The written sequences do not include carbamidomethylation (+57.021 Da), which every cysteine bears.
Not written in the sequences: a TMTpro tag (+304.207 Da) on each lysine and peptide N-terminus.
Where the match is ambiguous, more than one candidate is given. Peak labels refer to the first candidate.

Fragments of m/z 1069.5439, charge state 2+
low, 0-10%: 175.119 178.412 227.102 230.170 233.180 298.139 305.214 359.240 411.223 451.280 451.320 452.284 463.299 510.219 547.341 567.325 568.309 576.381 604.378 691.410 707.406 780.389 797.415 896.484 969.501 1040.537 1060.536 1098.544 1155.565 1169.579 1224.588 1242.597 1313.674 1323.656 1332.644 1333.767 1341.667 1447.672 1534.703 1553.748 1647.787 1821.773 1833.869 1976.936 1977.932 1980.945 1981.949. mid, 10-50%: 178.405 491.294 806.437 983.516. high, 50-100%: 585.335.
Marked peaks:
| m/z | ion |
|---|---|
| 175.119 | y1 +R |
| 359.240 | y3 +AL |
| 585.335 | y5 +PE |
| 797.415 | y7 +PD |
| 896.484 | y8 +V |
| 983.516 | y9 +S |
| 1098.544 | y10 +D |
| 1169.579 | y11 +A |
| 1332.644 | y12 +Y |
| 1447.672 | y13 +D |
| 1534.703 | y14 +S |
| 1647.787 | y15 +I |
| 491.294 | b1 +W |
| 604.378 | b2 +I |
| 691.410 | b3 +S |
| 806.437 | b4 +D |
| 969.501 | b5 +Y |
| 1040.537 | b6 +A |
| 1155.565 | b7 +D |
| 1242.597 | b8 +S |
| 1341.667 | b9 +V |
| 1553.748 | b11 +PD |
| 567.325 | y5-H2O |
| 568.309 | y5-NH3 |
| 780.389 | y7-NH3 |
| 1224.588 | b8-H2O |
| 1323.656 | b9-H2O |
| 463.299 | a1 |
| 576.381 | a2 |
| 1313.674 | a9 |
| 1060.536 | prec-H2O 2+ |
| 227.102 | int(PE) |
| 298.139 | int(PEA) |
| 411.223 | int(PEAL) |
| 510.219 | int(PDPEA) |
| 305.214 | intact tag |
Best match: WISDYADSVPDPEALR
ID confidence: high
Other contenders: -
Modifications: only the fixed ones
Theoretical neutral mass: 2137.0652 Da
Precursor error: +3.7 ppm
Cleavages seen: 12 of 15
Taxon: Homo sapiens
Measured neutral mass: 2137.073 Da
Order taken from the database: P10-D11, P12-E13, A14-L15

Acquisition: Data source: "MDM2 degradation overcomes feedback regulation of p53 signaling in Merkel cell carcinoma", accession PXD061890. Source species: Homo sapiens. The proteins were cleaved with trypsin. Acquisition: HCD on Orbitrap Fusion Lumos.